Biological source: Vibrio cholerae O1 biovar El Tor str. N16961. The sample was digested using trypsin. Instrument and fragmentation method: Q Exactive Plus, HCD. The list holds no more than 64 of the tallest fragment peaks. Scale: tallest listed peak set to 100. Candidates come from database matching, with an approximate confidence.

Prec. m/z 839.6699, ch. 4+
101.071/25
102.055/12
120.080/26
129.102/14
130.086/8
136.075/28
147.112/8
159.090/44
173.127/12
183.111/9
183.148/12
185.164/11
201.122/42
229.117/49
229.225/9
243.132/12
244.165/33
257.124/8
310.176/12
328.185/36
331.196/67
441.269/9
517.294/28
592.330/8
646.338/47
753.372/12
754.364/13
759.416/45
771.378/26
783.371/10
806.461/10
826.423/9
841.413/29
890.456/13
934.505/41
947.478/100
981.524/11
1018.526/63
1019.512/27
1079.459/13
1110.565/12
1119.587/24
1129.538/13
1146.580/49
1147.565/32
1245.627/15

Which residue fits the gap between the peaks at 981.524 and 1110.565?
The residue matching the gap of 129.041 is glutamate (E), residue mass 129.043.

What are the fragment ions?
y1 147.112 | y2 244.165 | y3 331.196 | y5 517.294 | y6 646.338 | y7 759.416 | y8 890.456 | y9 947.478 | y10 1018.526 | y11 1146.580 | y12 1245.627 | b2 229.117 | b3 328.185 | b4 441.269 | b7 771.378 | b9 981.524 | b10 1110.565 | y1-H2O 129.102 | y1-NH3 130.086 | y11-NH3 1129.538 | b3-H2O 310.176 | b7-H2O 753.372 | b7-NH3 754.364 | a1 102.055 | a2 201.122 | LE internal 243.132 | QGA internal 257.124 | imm. Q 101.071

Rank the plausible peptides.
EVVLQDSPLELGTNEEQGATVQAGMLESVSPK, probability 0.99